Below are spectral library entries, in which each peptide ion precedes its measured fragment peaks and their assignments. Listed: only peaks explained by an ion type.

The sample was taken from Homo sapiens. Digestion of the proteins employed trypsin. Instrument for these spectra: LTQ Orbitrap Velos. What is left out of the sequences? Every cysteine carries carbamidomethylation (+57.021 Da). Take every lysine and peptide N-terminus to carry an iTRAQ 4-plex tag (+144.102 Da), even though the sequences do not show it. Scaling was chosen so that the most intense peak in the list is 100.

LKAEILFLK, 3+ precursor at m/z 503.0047
120.08 / 36 Imm-F
145.11 / 21 intact tag
199.18 / 4 IL-CO internal
227.18 / 4 IL internal
230.20 / 4 a1
233.17 / 15 LF-CO internal
258.19 / 5 b1
261.16 / 5 LF internal
265.70 / 10 b2^2
291.22 / 98 y1
301.22 / 13 b3^2
365.74 / 100 b4^2
404.30 / 78 y2
422.28 / 73 b5^2
473.29 / 4 KAE internal
478.82 / 30 b6^2
530.39 / 6 b2
551.37 / 94 y3
586.37 / 11 KAEI internal
601.43 / 7 b3
625.41 / 8 y8^2
664.45 / 41 y4
702.48 / 5 a4
730.47 / 50 b4
777.54 / 10 y5
815.56 / 4 a5
843.56 / 28 b5
956.64 / 6 b6
Match confidence: high

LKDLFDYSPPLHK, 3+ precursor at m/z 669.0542
110.07 / 23 Imm-H
120.08 / 11 Imm-F
136.08 / 15 Imm-Y
145.11 / 15 intact tag
157.10 / 5 SP-CO internal
185.09 / 4 SP internal
214.64 / 11 y2^2
291.22 / 3 y1
368.24 / 27 y5^2
379.75 / 6 b4^2
410.26 / 4 y2-H2O
411.75 / 3 y6^2
428.27 / 35 y2
453.29 / 8 b5^2
501.31 / 3 KDL internal
510.80 / 100 b6^2
530.39 / 3 b2
541.36 / 14 y3
592.33 / 10 b7^2
626.85 / 22 b8-H2O^2
635.85 / 12 b8^2
638.41 / 47 y4
645.42 / 16 b3
684.38 / 5 b9^2
724.38 / 5 b10-NH3^2
735.46 / 40 y5
758.50 / 6 b4
822.50 / 6 y6
905.57 / 3 b5
1020.60 / 7 b6
1252.68 / 3 b8-H2O
Match confidence: high

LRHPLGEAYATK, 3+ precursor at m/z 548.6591
110.07 / 34 Imm-H
136.08 / 27 Imm-Y
145.11 / 34 intact tag
276.18 / 8 b3^2
291.22 / 58 y1
324.71 / 25 b4^2
381.25 / 28 b5^2
392.27 / 55 y2
409.77 / 23 b6^2
414.30 / 17 b2
463.31 / 70 y3
474.29 / 100 b7^2
509.81 / 67 b8^2
542.66 / 11 p-H2O^3
551.36 / 35 b3
591.34 / 13 b9^2
626.37 / 43 y4
697.41 / 26 y5
883.47 / 24 y7
947.57 / 11 b7
Match confidence: high

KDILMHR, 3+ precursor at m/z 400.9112
110.07 / 44 Imm-H
112.09 / 4 Imm-R-NH3
145.11 / 11 intact tag
158.09 / 8 y1-NH3
175.12 / 50 y1
209.16 / 7 b1^2
266.67 / 100 b2^2
269.11 / 4 MH internal
295.15 / 4 y2-NH3
312.18 / 8 y2
323.21 / 17 b3^2
379.76 / 9 b4^2
443.22 / 17 y3
532.34 / 9 b2
556.31 / 25 y4
645.42 / 6 b3
669.39 / 24 y5
758.51 / 7 b4
784.42 / 6 y6
Match confidence: high

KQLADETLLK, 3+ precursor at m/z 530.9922
145.11 / 14 intact tag
209.16 / 4 b1^2
273.19 / 20 b2^2
291.21 / 72 y1
329.73 / 21 b3^2
365.24 / 13 b4^2
404.30 / 52 y2
417.30 / 3 b1
422.76 / 100 b5^2
487.28 / 33 b6^2
517.38 / 28 y3
523.81 / 3 y8^2
524.99 / 9 p-H2O^3
528.80 / 25 b7-H2O^2
537.80 / 19 b7^2
545.36 / 5 b2
618.43 / 24 y4
658.45 / 5 b3
747.47 / 15 y5
844.51 / 11 b5
862.50 / 11 y6
933.53 / 5 y7
Match confidence: high

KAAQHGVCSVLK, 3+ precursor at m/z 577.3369
110.07 / 26 Imm-H
133.04 / 3 Imm-C(cam)
145.11 / 4 intact tag
195.09 / 5 HG internal
280.19 / 3 b3^2
291.21 / 41 y1
329.13 / 5 VCS-H2O internal
344.22 / 15 b4^2
347.14 / 4 VCS internal
375.72 / 3 y5^2
403.75 / 4 b5-H2O^2
404.24 / 3 b5-NH3^2
404.30 / 40 y2
412.75 / 28 b5^2
417.30 / 3 b1
432.26 / 2 b6-H2O^2
432.75 / 6 b6-NH3^2
441.26 / 100 b6^2
488.34 / 4 b2
490.80 / 25 b7^2
503.36 / 14 y3
522.29 / 13 y8^2
531.38 / 3 a3
559.38 / 12 b3
560.37 / 3 b3+i
570.81 / 7 b8^2
571.67 / 7 p-NH3^3
590.40 / 27 y4
605.32 / 12 b9-H2O^2
614.33 / 2 b9^2
654.86 / 5 b10-H2O^2
659.44 / 7 a4
687.44 / 44 b4
732.42 / 3 y5-H2O
733.40 / 5 y5-NH3
750.43 / 46 y5
796.50 / 4 a5
824.49 / 5 b5
849.49 / 11 y6
906.52 / 23 y7
Match confidence: high